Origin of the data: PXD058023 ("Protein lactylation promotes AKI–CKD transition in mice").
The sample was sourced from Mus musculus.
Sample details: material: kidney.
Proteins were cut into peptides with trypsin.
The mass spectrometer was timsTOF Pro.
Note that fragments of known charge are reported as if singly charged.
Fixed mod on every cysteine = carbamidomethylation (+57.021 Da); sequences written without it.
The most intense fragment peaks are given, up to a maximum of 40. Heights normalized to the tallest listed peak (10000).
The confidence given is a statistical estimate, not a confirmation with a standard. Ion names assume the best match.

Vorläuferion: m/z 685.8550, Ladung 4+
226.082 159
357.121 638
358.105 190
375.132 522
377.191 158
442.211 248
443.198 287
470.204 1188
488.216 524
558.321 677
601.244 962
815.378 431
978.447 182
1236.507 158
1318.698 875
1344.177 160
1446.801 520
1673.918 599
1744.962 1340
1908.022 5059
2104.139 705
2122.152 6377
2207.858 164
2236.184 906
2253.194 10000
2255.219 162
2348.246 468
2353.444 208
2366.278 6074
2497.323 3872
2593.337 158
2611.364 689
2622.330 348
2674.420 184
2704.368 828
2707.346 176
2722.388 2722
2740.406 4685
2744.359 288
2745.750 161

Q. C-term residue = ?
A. Lysine, K.

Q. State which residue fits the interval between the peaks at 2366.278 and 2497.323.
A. Subtraction gives 131.045, which matches the residue mass of methionine (M) (131.040).

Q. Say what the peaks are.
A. {"b2-18": 226.082, "b3-18": 357.121, "b3-17": 358.105, "b3": 375.132, "b4-18": 470.204, "b4": 488.216, "y5": 558.321, "b5-18": 601.244, "b6-18": 815.378, "y12": 1318.698, "y13": 1446.801, "y15": 1673.918, "y16": 1744.962, "y17": 1908.022, "y18-18": 2104.139, "y18": 2122.152, "y19-17": 2236.184, "y19": 2253.194, "y20-18": 2348.246, "y20": 2366.278, "y21": 2497.323, "y22-18": 2593.337, "y22": 2611.364, "parent": 2740.406}

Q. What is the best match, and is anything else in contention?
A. ENMLMK(+86.04)YAQVKPDGTYVKPLSNK - 0.90

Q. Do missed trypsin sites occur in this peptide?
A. Count: 0.

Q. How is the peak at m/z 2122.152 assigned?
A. At m/z 2122.152: y18, corresponding to the last 18 residues (KYAQVKPDGTYVKPLSNK), charge 1+.

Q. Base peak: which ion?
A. The ion y19 accounts for m/z 2253.194: the last 19 residues (MKYAQVKPDGTYVKPLSNK), charge 1+.

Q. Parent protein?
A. Peroxisomal acyl-coenzyme A oxidase 1 (Acox1, Q9R0H0), residues 250 to 272 (other genes whose proteins hold it: 2).